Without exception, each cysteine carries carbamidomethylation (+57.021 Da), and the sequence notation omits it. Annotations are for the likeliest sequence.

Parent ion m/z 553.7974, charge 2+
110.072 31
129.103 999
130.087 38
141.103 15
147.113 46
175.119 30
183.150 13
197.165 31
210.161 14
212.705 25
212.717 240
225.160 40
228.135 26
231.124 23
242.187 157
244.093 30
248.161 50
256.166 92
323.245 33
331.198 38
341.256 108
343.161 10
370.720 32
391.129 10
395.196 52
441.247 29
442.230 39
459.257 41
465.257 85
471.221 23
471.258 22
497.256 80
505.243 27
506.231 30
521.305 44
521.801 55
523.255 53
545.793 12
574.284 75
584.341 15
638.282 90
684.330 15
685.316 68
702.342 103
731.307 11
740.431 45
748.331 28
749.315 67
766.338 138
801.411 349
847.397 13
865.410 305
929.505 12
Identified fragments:
129.103  y1-18
130.087  y1-17
147.113  y1
225.160  b2-17
242.187  b2
248.161  y2
323.245  b3-18
331.198  y3-64
341.256  b3
343.161  VQD internal
391.129  DQM[Oxidation] internal
395.196  y3
459.257  y4-64
465.257  y8-64^2
471.221  VQDQ internal
471.258  KVQD internal
497.256  y8^2
505.243  y4-18
506.231  y4-17
521.801  precursor-64^2
523.255  y4
574.284  y5-64
584.341  b5
638.282  y5
702.342  y6-64
748.331  y6-18
749.315  y6-17
766.338  y6
801.411  y7-64
847.397  y7-18
865.410  y7
929.505  y8-64
Top candidate: LKVQDQM[Oxidation]TK [very high, 99%]
Mods: oxidation on M7; Elemental formula: C46H83N13O16S; Calculated mass: 1105.5801 Da; Precursor mass error: +0.1 ppm; Explained intensity: 79%; Bonds covered: 8 of 8; From protein: Nucleoporin p54 (NUP54, Q7Z3B4); Residues: 337-345; Species: Homo sapiens; Order not shown by the fragments: none

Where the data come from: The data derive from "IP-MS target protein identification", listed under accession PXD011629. Recorded for this sample: material: SDS-PAGE gel band of immunoprecipitate; treatment: immunoprecipitation with monoclonal antibody; extract: antibody pull-down, in-gel digest. Peptides were produced with trypsin as the protease. MS2 fragmentation method: HCD.